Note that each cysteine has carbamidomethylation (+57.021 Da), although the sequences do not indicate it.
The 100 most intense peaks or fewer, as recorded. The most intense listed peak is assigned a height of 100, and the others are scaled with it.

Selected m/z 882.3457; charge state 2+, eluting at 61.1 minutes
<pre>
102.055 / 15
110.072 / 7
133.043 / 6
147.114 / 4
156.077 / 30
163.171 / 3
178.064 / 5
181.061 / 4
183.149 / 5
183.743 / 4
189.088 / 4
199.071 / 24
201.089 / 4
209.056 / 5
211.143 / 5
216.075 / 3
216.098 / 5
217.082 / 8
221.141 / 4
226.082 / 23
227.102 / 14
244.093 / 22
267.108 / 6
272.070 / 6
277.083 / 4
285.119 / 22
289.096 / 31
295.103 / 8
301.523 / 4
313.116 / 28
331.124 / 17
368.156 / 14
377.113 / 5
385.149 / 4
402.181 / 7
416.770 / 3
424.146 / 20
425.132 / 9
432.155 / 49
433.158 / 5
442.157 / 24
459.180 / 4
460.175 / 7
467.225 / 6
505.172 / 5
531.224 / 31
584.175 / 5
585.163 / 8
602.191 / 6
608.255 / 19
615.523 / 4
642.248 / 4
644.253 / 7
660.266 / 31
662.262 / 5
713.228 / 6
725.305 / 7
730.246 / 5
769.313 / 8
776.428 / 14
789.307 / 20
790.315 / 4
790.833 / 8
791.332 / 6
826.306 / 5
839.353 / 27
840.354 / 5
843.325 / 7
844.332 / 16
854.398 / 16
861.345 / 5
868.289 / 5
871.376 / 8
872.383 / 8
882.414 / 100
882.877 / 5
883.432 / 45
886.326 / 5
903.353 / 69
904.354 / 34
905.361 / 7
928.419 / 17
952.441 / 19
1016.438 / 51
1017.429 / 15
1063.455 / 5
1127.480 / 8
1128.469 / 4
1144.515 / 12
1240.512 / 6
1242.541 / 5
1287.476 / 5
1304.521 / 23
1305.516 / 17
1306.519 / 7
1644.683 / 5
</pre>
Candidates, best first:
1) ENSECQLNEEVM[Oxidation]EH | 0.99
PTMs: oxidation on M12
Formula: C68H106N20O31S2
Theoretical neutral mass: 1762.6774 Da
Precursor error: -0.3 ppm
Cleavages seen: 11 of 13
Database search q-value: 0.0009
Protein match: E3 ubiquitin-protein ligase (UBR1, A0A8V0ZM17)
Location: 179-192
Taxon: Gallus gallus
Measured neutral mass: 1762.677 Da
Cleavage: one end was not made by the enzyme
Marked peaks: 903.35 [y_7]; 1016.44 [y_8]; 432.16 [y_3]; 904.35 [y_7 13C]; 531.22 [y_4]; 660.27 [y_5]; 289.10 [int CQ]; 156.08 [y_1]; 313.12 [b_3-H2O]; 839.35 [y_7-CH4SO]; 442.16 [b_4-H2O]; 199.07 [int SE-H2O]; 226.08 [b_2-H2O]; 1304.52 [y_10]; 244.09 [b_2]; 285.12 [y_2]; 789.31 [y_6]; 952.44 [y_8-CH4SO]; 331.12 [b_3]; 1305.52 [y_10 13C]; 102.06 [a_1]; 368.16 [y_3-CH4SO]; 217.08 [int SE]; 1127.48 [y_9-NH3]; 905.36 [y_7 13C2]; 1306.52 [y_10 13C2]; 110.07 [immonium H]; 644.25 [y_10-NH3 2+]; 402.18 [int CQL]; 460.18 [b_4]; 843.33 [b_7-H2O]; 467.23 [y_4-CH4SO]; 133.04 [immonium C(cam)]; 267.11 [y_2-H2O]; 602.19 [b_5-H2O]; 433.16 [y_3 13C]; 377.11 [int SEC]; 861.35 [b_7]; 840.35 [y_7-CH4SO 13C]; 886.33 [y_7-NH3]; 216.10 [a_2]; 505.17 [int SECQ]; 730.25 [b_6-H2O]; 790.32 [y_6 13C]; 189.09 [int SE-CO]; 277.08 [int M[Oxidation]E]; 642.25 [y_5-H2O]

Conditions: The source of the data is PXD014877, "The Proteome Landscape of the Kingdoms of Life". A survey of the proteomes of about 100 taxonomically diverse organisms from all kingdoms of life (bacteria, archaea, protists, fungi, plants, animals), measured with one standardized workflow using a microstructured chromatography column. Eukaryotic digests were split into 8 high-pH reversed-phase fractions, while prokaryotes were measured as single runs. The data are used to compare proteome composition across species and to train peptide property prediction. Enzyme: trypsin. MS instrument: Q Exactive | fragmentation: HCD.